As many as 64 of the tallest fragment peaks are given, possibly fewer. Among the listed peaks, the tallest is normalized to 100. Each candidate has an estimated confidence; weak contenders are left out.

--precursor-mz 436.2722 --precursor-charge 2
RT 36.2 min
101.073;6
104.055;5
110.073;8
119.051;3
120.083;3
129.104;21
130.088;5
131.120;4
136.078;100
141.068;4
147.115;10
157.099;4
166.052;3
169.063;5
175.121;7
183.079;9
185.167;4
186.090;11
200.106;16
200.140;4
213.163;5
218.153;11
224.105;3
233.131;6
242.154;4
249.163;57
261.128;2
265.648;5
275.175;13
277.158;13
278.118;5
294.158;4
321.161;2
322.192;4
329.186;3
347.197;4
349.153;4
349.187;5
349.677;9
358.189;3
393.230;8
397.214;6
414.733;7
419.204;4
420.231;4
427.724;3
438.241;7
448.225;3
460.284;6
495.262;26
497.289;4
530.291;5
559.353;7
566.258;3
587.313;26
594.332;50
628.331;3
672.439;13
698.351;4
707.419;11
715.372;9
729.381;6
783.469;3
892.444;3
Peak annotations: 147.12 y1, 218.15 y2, 347.20 y3, 460.28 y4, 559.35 y5, 672.44 y6, 200.11 b2, 129.10 y1-H2O, 130.09 y1-NH3, 329.19 y3-H2O, 783.47 y7-NH3, 183.08 b2-NH3, 707.42 b7-H2O, 101.07 immonium Q
Likeliest peptide: AQIVLEAK
P(correct): 99%
Modified residues: none; Precursor mass error: +14.2 ppm; Intensity explained: 20%; Cleavages seen: 6 of 7; Neutral mass: 870.530 Da; Order not shown by the fragments: A1-Q2
Likely co-fragmented peptide: YLVGYGAK [z=2] - 275.18 y3, 277.16 b2, 438.24 y4, 495.26 y5, 594.33 y6

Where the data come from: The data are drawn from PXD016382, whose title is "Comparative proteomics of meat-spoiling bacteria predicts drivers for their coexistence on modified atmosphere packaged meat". Recorded for this sample: material: bacterial cells; medium: meat simulation medium; time: exponential growth phase. The digestion used trypsin. Setup: Q Exactive HF-X, HCD.